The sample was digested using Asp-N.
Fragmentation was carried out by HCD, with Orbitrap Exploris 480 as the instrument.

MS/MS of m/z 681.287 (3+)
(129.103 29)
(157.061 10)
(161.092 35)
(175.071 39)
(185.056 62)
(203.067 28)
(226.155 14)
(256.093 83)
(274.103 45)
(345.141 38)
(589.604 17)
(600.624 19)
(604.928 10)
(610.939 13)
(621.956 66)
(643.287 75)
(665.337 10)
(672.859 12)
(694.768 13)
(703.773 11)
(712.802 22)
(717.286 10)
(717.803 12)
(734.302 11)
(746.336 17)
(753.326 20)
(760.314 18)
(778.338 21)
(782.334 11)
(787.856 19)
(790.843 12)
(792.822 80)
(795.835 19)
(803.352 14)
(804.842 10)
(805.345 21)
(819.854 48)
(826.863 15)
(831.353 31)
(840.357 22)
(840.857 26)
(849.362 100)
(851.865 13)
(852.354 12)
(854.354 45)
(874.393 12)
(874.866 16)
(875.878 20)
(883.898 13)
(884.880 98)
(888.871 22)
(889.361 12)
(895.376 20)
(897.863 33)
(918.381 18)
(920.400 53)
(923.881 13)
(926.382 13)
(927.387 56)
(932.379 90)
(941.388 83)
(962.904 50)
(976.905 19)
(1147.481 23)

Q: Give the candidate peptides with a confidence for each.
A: DSAALC(cam)GRGSGDSRDSDSSAA (prob. 0.99)

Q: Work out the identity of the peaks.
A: y2 = 161.092 | a2 = 175.071 | b2-H2O = 185.056 | b2 = 203.067 | b3-H2O = 256.093 | b3 = 274.103 | b4 = 345.141 | y15^2 = 712.802 | b15^2 = 753.326 | y16^2 = 792.822 | y17-H2O^2 = 840.357 | y17-H2O^2 iso1 = 840.857 | y17^2 = 849.362 | b17^2 = 854.354 | y18-H2O^2 = 875.878 | y18^2 = 884.880 | b18-H2O^2 = 888.871 | b18-NH3^2 = 889.361 | y9 = 895.376 | b18^2 = 897.863 | y19^2 = 920.400 | b19-H2O^2 = 932.379 | b19^2 = 941.388 | b20^2 = 976.905 | b12 = 1147.481

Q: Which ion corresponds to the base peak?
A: The ion y17^2 accounts for m/z 849.362: the last 17 residues (LCGRGSGDSRDSDSSAA), charge 2+.